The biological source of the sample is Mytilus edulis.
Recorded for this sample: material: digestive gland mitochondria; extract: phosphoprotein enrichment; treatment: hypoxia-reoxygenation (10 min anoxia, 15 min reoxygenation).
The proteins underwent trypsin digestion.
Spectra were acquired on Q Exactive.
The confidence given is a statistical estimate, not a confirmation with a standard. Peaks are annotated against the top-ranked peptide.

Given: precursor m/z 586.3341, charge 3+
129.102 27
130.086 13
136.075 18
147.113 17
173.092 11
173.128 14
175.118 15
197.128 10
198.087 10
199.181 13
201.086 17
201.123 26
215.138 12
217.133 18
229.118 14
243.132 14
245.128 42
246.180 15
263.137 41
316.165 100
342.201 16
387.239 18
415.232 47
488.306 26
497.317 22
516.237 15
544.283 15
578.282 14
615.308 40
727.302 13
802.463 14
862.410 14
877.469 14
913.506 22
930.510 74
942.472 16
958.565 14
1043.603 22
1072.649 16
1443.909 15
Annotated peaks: 129.102 (y1-H2O); 130.086 (y1-NH3); 147.113 (y1); 173.092 (a2); 201.086 (b2); 246.180 (y2); 316.165 (PFA internal); 342.201 (VIE internal); 415.232 (AVPF internal); 488.306 (y4); 615.308 (b6); 802.463 (y7); 913.506 (y9-NH3); 930.510 (y9); 1043.603 (y10)
Assignment: EAVPFAVIGANTVIEVK (prob. 0.99)
Modified residues: none; Elemental formula: C81H133N19O24; Calculated monoisotopic mass: 1755.9771 Da; Backbone bonds with an ion: 8 of 16; Observed mass: 1755.980 Da; Stretches of unproven order: E1-A2, V3-A6, G9-A10, N11-V13, I14-E15